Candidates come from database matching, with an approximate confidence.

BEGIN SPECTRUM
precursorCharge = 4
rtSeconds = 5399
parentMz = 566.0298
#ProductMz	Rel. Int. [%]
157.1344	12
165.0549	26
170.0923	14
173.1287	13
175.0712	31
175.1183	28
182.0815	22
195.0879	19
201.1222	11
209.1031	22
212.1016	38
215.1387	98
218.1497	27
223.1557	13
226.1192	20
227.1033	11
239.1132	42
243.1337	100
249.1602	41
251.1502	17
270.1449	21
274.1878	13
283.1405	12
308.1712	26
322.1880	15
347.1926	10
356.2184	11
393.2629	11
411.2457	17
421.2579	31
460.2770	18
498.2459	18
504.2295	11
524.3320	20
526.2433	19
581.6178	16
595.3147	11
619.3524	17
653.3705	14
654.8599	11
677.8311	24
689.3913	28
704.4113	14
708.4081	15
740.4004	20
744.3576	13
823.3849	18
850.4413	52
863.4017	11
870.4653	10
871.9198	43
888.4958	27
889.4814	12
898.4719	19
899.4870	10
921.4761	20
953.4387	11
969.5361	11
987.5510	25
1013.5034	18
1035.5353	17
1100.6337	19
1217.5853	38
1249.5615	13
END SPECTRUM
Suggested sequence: LEIYPGAYHGFDGTSELHVR, 99%
Modified residues: none; Precursor mass error: -0.5 ppm; Matched intensity: 41%; Backbone bonds with an ion: 14 of 19; Source protein: Dienelactone hydrolase or related enzyme (Rmet_0047, Q1LSE3); Protein positions: 300-319; Species: Cupriavidus metallidurans; Neutral mass: 2260.090 Da; Order taken from the database: L1-E2, G6-Y8, G10-F11, G13-T14
Assigned peaks:
175.1183: y1+
215.1387: a2+
226.1192: internal-PGA
243.1337: b2+
274.1878: y2+
356.2184: b3+
411.2457: y3+
498.2459: y9-H2O++
524.3320: y4+
526.2433: internal-PGAYH
581.6178: y16+++
653.3705: y5+
677.8311: y12++
740.4004: y6+
823.3849: y15++
863.4017: y16-NH3++
871.9198: y16++
898.4719: y8+
953.4387: y17++
1013.5034: y9+
1217.5853: y11+
Probable co-eluting peptide: SSLVAHLVAQTQLEAK [z=3] - b2+ 175.0712, y2+ 218.1497, y3+ 347.1926, y4+ 460.2770, b6+ 595.3147, b7+ 708.4081, y9+ 987.5510, y10+ 1100.6337

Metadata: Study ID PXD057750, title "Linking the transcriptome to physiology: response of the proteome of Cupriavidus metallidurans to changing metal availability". Taxonomy: Cupriavidus metallidurans CH34. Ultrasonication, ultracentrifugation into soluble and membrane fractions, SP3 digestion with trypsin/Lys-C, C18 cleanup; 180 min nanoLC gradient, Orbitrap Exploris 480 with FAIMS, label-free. Conditions of this sample: medium: Tris-buffered mineral salt medium with sodium gluconate. Enzyme: trypsin. Instrument: Orbitrap Exploris 480 (fragmentation by HCD).